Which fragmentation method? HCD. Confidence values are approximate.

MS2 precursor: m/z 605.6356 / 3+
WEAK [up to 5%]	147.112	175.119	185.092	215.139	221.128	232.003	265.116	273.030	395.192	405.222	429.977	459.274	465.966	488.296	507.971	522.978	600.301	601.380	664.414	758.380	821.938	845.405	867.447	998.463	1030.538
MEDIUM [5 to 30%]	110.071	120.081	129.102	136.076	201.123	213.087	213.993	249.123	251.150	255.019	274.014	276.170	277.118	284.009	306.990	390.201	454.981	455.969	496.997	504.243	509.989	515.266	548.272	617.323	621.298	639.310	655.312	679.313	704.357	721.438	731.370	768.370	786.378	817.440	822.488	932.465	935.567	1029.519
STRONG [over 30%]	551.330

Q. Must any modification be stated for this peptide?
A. No.

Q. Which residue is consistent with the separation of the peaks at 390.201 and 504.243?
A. Gap of 114.042 observed, consistent with residue mass 114.043 for asparagine (N).

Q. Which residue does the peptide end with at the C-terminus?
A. That is lysine (K).

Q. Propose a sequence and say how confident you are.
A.
- HLTAESFPDISLNNEK, confident

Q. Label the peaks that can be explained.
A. 110.071 [imm H]; 120.081 [imm F]; 129.102 [y1-H2O]; 147.112 [y1]; 251.150 [b2]; 390.201 [y3]; 405.222 [b4-H2O]; 504.243 [y4]; 515.266 [y9++]; 600.301 [y5-NH3]; 617.323 [y5]; 621.298 [b6-H2O]; 639.310 [b6]; 704.357 [y6]; 758.380 [a7]; 768.370 [b7-H2O]; 786.378 [b7]; 817.440 [y7]; 932.465 [y8]; 998.463 [b9]; 1029.519 [y9]

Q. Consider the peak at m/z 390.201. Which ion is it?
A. m/z 390.201 = y3; the last 3 residues (NEK), charge 1+.